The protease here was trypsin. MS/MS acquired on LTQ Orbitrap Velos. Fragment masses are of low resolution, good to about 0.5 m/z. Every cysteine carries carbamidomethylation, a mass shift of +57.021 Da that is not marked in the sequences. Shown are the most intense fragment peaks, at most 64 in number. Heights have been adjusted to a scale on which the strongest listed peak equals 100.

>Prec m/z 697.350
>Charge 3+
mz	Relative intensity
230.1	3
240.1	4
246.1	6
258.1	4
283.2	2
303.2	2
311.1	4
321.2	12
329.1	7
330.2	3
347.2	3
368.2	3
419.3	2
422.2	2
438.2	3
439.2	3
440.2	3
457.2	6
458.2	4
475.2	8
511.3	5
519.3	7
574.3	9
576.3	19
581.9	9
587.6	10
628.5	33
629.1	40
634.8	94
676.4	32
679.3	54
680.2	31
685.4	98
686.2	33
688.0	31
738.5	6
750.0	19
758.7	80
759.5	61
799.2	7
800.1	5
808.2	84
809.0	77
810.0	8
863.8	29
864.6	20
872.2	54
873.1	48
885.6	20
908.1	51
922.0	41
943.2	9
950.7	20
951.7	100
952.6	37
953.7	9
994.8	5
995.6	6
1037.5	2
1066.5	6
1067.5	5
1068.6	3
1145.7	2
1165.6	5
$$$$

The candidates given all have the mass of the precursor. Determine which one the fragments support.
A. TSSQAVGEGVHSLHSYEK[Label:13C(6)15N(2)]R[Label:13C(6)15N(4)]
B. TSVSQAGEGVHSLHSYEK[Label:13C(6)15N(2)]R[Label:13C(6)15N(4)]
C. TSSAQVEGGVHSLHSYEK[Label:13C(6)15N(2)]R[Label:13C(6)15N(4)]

Option C, TSSAQVEGGVHSLHSYEK[Label:13C(6)15N(2)]R[Label:13C(6)15N(4)]. Matched fragment ions of the b and y series: 15 for A, 12 for B and 17 for C.

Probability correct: 99%
Assignments: 951.7 y(17)(2+), 685.4 b(7)-H2O or y(12)-H2O(2+), 634.8 y(17)(3+), 808.2 y(14)(2+), 758.7 y(13)(2+), 872.2 y(15)(2+), 908.1 y(16)(2+), 863.8 y(15)-H2O(2+) or y(15)-NH3(2+), 885.6 b(17)(2+), 950.7 y(7), 576.3 y(15)-H2O(3+) or y(15)-NH3(3+), 750.0 y(13)-H2O(2+), 321.2 y(2), 587.6 y(9)(2+), 574.3 b(6), 581.9 y(15)(3+), 475.2 b(5), 329.1 b(4)-H2O, 457.2 b(5)-H2O, 258.1 b(3)-H2O, 347.2 b(4), 1037.5 y(8), 303.2 y(2)-H2O